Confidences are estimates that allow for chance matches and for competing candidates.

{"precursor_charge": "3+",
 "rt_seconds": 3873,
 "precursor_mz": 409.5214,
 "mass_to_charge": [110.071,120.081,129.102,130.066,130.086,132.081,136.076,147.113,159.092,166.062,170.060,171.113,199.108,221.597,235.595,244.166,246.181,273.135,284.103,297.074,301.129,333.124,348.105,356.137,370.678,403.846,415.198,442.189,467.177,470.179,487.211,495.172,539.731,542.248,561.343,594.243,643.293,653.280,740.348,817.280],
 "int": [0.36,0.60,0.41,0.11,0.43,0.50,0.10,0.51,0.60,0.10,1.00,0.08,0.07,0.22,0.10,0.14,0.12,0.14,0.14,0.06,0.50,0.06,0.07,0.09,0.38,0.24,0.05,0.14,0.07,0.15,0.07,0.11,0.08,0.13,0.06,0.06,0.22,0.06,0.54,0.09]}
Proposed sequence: WYHPTC(mmts)FVK [0.99]
PTMs: methylthio (MMTS) blocking on C6
Formula: C59H79N13O12S2
Calculated monoisotopic mass: 1225.5413 Da
Mass error: +0.9 ppm
Intensity explained: 65%
Order not fixed by the main ion series: W1-H3, C6-F7
Labelled peaks: 147.113 [y1], 246.181 [y2], 542.248 [y4], 643.293 [y5], 740.348 [y6], 370.678 [y6^2], 487.211 [b3], 129.102 [y1-H2O], 130.086 [y1-NH3], 403.846 [p-NH3^3], 171.113 [int(PT-CO)], 199.108 [int(PT)], 273.135 [int(YH-CO)], 297.074 [int(C(mmts)F)], 301.129 [int(YH)], 348.105 [int(PTC(mmts))], 495.172 [int(PTC(mmts)F)], 594.243 [int(PTC(mmts)FV)], 110.071 [imm. H], 120.081 [imm. F], 136.076 [imm. Y], 159.092 [imm. W]

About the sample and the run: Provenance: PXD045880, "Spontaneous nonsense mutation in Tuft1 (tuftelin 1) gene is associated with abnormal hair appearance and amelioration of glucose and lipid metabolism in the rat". Sample species: Rattus norvegicus. The sample: strain: BXH6 recombinant inbred; material: liver; genotype: wild type. Protease used: trypsin. The spectra come from Orbitrap Exploris 480, and fragmentation was by HCD.